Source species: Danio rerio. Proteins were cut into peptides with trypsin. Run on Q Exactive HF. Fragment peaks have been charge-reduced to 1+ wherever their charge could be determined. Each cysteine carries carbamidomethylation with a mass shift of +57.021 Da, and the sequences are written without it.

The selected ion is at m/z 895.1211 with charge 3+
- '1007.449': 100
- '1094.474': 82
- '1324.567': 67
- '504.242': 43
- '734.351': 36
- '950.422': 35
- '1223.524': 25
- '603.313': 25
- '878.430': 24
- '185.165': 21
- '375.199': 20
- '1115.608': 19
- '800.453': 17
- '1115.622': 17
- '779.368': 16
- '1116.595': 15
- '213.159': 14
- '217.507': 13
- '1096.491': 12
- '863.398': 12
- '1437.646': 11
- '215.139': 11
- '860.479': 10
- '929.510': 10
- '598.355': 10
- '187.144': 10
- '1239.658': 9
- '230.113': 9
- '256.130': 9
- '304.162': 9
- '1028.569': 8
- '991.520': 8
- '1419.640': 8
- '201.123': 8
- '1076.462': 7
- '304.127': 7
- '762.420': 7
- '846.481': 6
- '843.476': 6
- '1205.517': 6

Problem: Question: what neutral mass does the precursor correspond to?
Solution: Using (m/z − 1.00728) × 3, the mass is 2682.341 Da.

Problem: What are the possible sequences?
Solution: LVGQSIYVSVSLLTESGSEMVEAER
Conf.: 0.99

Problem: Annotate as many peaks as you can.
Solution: 304.162 -> y2, 375.199 -> y3, 504.242 -> y4, 603.313 -> y5, 734.351 -> y6, 863.398 -> y7, 950.422 -> y8, 1007.449 -> y9, 1094.474 -> y10, 1223.524 -> y11, 1324.567 -> y12, 1437.646 -> y13, 213.159 -> b2, 598.355 -> b6, 860.479 -> b8, 1076.462 -> y10-H2O, 1205.517 -> y11-H2O, 1419.640 -> y13-H2O, 929.510 -> b9-H2O, 1028.569 -> b10-H2O, 1115.608 -> b11-H2O, 1116.595 -> b11-NH3, 185.165 -> a2, 187.144 -> int LT-CO, 201.123 -> int SI, 215.139 -> int LT

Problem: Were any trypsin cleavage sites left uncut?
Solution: None were missed.

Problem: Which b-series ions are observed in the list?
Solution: b2, b6 and b8.